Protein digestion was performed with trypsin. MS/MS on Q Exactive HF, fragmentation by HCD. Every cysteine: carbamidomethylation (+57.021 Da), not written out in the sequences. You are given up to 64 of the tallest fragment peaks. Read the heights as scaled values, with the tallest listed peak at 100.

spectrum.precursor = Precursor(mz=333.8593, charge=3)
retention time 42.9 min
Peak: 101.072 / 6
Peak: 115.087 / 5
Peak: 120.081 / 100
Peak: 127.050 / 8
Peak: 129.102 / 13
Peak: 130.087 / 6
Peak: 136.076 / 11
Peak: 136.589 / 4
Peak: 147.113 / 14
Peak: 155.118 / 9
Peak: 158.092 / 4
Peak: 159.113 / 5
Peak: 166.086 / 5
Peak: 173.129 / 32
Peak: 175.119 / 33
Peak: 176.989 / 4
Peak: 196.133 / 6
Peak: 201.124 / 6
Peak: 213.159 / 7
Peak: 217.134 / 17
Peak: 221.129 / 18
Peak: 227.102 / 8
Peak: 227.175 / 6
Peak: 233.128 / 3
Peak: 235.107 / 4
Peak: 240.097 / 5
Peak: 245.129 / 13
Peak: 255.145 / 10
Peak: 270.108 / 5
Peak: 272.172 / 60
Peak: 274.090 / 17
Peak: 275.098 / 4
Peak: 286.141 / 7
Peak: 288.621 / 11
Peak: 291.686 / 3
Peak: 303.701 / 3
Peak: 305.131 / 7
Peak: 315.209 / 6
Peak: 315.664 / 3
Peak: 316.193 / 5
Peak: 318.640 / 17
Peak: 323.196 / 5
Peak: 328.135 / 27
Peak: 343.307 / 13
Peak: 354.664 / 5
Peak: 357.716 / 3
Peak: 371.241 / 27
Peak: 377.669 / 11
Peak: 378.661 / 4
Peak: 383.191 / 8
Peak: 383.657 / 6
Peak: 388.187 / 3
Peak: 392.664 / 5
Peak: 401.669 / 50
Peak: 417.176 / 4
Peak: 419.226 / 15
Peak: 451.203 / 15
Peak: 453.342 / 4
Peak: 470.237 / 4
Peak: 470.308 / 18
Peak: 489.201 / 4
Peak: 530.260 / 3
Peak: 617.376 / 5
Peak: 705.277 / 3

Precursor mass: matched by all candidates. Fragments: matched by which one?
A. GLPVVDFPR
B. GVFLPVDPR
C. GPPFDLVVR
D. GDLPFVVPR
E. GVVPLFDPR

D, which is GDLPFVVPR. The b and y ion matches total 3 for A, 3 for B, 1 for C, 10 for D and 3 for E.

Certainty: 99%
Identified fragments:
ion	m/z
y1	175.119
y2	272.172
y2++	136.589
y3	371.241
y4	470.308
y5	617.376
y6++	357.716
b3	286.141
b4	383.191
b5	530.260
y1-NH3	158.092
y2-NH3	255.145
imm(F)	120.081